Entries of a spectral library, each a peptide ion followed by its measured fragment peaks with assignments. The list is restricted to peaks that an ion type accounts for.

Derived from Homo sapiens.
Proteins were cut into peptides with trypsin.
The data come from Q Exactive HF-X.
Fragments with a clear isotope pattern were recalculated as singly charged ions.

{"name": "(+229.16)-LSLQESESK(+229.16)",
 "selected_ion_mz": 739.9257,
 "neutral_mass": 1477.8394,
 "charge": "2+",
 "x": [230.171, 315.260, 343.255, 376.276, 402.292, 412.277, 430.287, 463.309, 515.377, 543.372, 592.352, 671.431, 679.385, 800.474, 808.427, 887.504, 936.487, 1016.548, 1049.569, 1136.602],
 "ab": [999, 133, 177, 132, 165, 43, 355, 112, 44, 85, 37, 75, 98, 68, 67, 26, 58, 56, 35, 107],
 "ion": ["cleaved tag", "a1", "b1", "y1", "a2", "b2-H2O", "b2", "y2", "a3", "b3", "y3", "b4", "y4", "b5", "y5", "b6", "y6", "b7", "y7", "y8"]}
Conf.: secure, 99%

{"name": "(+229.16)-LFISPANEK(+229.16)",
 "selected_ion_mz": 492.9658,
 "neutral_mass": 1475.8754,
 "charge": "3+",
 "x": [102.055, 120.081, 141.102, 157.098, 169.098, 185.092, 230.171, 283.140, 315.260, 343.255, 376.277, 462.329, 487.309, 490.324, 505.319, 575.413, 602.336, 603.408, 619.363, 662.445, 672.430, 673.374, 690.399, 690.440, 770.425, 787.450],
 "ab": [61, 281, 176, 43, 120, 34, 758, 67, 173, 584, 669, 127, 128, 999, 277, 56, 118, 507, 470, 36, 197, 139, 206, 472, 93, 53],
 "ion": ["imm(E)", "imm(F)", "int(PA-CO)", "int(SP-CO)", "int(PA)", "int(SP)", "cleaved tag", "int(PAN)", "a1", "b1", "y1", "a2", "y2-H2O", "b2", "y2", "a3", "y3-NH3", "b3", "y3", "a4", "b4-H2O", "y4-NH3", "y4", "b4", "y5-NH3", "y5"]}
Conf.: secure, 99%

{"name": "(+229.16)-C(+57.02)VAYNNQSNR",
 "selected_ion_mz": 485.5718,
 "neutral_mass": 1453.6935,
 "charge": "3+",
 "x": [101.071, 112.087, 136.076, 158.093, 175.120, 184.072, 202.083, 229.093, 230.171, 243.110, 272.136, 278.114, 289.163, 359.168, 362.207, 376.195, 390.202, 461.276, 487.227, 489.270, 504.254, 532.312, 560.308, 601.271, 618.298, 695.376, 715.314, 723.371, 732.341, 837.411],
 "ab": [30, 65, 999, 59, 273, 34, 24, 29, 255, 22, 71, 38, 68, 38, 123, 242, 753, 208, 65, 672, 123, 91, 754, 60, 125, 42, 98, 120, 102, 30],
 "ion": ["imm(Q)", "imm(R-NH3)", "imm(Y)", "y1-NH3", "y1", "int(SN-H2O)", "int(SN)", "int(NN)", "cleaved tag", "int(NQ)", "y2-NH3", "int(YN)", "y2", "y3-NH3", "a1", "y3", "b1", "a2", "y4-NH3", "b2", "y4", "a3", "b3", "y5-NH3", "y5", "a4", "y6-NH3", "b4", "y6", "b5"]}
Conf.: secure, 99%

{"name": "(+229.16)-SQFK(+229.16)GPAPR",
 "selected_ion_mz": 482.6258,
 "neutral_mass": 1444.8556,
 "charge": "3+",
 "x": [101.071, 112.087, 120.081, 158.093, 175.119, 230.171, 255.146, 272.172, 317.203, 445.263, 497.285, 921.596, 949.591, 1006.612, 1103.668, 1146.707, 1174.704, 1445.867],
 "ab": [23, 47, 610, 70, 332, 999, 87, 21, 30, 38, 30, 30, 46, 140, 21, 102, 76, 450],
 "ion": ["imm(Q)", "imm(R-NH3)", "imm(F)", "y1-NH3", "y1", "cleaved tag", "y2-NH3", "y2", "b1", "b2", "y5", "a4", "b4", "b5", "b6", "a7", "b7", "prec"]}
Conf.: secure, 99%

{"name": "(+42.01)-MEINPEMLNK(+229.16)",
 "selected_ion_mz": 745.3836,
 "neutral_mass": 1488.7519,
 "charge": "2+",
 "x": [102.055, 104.053, 146.064, 174.059, 230.171, 341.146, 358.144, 376.277, 473.294, 490.320, 603.405, 734.445, 863.488, 960.542],
 "ab": [217, 53, 151, 309, 999, 37, 66, 193, 49, 205, 141, 133, 37, 154],
 "ion": ["imm(E)", "imm(M)", "a1", "b1", "cleaved tag", "int(NPE)", "int(PEM)", "y1", "y2-NH3", "y2", "y3", "y4", "y5", "y6"]}
Conf.: secure, 99%